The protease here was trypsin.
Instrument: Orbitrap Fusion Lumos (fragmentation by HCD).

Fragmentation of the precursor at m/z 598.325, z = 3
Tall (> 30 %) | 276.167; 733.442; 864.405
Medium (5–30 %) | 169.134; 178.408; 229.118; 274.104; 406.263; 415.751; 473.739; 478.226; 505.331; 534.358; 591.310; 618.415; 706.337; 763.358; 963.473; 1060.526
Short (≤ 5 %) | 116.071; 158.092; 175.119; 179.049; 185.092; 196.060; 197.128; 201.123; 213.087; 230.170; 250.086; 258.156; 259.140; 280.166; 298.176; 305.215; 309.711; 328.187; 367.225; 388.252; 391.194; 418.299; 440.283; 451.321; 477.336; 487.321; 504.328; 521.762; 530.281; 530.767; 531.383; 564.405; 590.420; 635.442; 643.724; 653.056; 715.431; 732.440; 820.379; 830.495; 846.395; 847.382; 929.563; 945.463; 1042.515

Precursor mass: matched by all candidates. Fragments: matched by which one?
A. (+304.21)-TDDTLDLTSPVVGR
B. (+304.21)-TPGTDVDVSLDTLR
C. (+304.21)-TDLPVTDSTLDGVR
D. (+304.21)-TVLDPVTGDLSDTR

(+304.21)-TVLDPVTGDLSDTR, candidate D. The b and y ion matches total 2 for A, 2 for B, 5 for C and 17 for D.

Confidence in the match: almost certain, 99%
Peak labels: 175.119 y1, 276.167 y2, 391.194 y3, 478.226 y4, 591.310 y5, 706.337 y6, 763.358 y7, 864.405 y8, 963.473 y9, 1060.526 y10, 530.767 y10++, 406.263 b1, 505.331 b2, 618.415 b3, 733.442 b4, 830.495 b5, 929.563 b6, 158.092 y1-NH3, 258.156 y2-H2O, 259.140 y2-NH3, 846.395 y8-H2O, 847.382 y8-NH3, 945.463 y9-H2O, 1042.515 y10-H2O, 521.762 y10-H2O++, 487.321 b2-H2O, 715.431 b4-H2O, 477.336 a2, 590.420 a3, 169.134 PV-CO internal, 185.092 DP-CO internal, 197.128 PV internal, 201.123 VT internal, 213.087 DP internal, 229.118 LD internal, 274.104 TGD internal, 280.166 PVT-H2O internal, 298.176 PVT internal, 328.187 VLD internal, 305.215 tag ion